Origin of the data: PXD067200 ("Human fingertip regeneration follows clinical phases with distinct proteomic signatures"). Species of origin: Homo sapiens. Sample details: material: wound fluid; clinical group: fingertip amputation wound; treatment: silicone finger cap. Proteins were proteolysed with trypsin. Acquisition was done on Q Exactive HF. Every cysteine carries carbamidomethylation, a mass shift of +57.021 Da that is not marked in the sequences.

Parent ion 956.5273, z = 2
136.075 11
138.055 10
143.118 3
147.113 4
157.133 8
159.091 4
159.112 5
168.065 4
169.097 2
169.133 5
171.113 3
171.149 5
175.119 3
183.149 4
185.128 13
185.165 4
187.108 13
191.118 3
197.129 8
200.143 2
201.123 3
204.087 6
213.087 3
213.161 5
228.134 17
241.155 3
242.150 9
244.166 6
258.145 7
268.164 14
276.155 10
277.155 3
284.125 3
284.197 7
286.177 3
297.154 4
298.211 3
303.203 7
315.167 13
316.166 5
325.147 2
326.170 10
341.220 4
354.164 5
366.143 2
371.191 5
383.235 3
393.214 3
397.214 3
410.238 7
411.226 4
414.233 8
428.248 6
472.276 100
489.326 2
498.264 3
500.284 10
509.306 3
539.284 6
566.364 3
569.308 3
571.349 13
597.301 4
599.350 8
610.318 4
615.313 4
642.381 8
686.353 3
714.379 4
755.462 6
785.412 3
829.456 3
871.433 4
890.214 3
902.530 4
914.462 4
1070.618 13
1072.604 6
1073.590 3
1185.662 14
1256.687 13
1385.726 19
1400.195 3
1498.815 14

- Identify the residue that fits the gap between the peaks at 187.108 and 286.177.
  The gap amounts to 99.069; the matching residue is valine (V) at residue mass 99.068.

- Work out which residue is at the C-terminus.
  Lysine (K).

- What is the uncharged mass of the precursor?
  Neutral mass = 2 × (m/z − 1.00728) = 1911.040 Da.

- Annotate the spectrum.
  internal AV-CO 143.12
y1 147.11
internal LA-CO 157.13
a2 159.11
b2-H2O 169.10
internal VP-CO 169.13
internal AV 171.11
internal LA 185.13
b2 187.11
internal VP 197.13
internal S[+27.9949]P 213.09
internal VQ 228.13
internal QL 242.15
y2-H2O 258.15
b3-H2O 268.16
y2 276.16
internal AS[+27.9949]P 284.13
internal LAV 284.20
b3 286.18
internal SVQ-H2O 297.15
internal SVQ 315.17
internal PAF 316.17
internal PVE 326.17
internal VQL 341.22
internal QLE 371.19
b4-NH3 397.21
b4 414.23
internal SVQL 428.25
y4 472.28
internal PAFLA 500.28
b5-H2O 509.31
y5 571.35
internal PAFLAV 599.35
y6 642.38
y7 755.46
y8 902.53
y10 1070.62
y11 1185.66
y12 1256.69
y13 1385.73
y14 1498.82

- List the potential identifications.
  VSVQLEAS[+27.9949]PAFLAVPVEK
Assignment confidence: very likely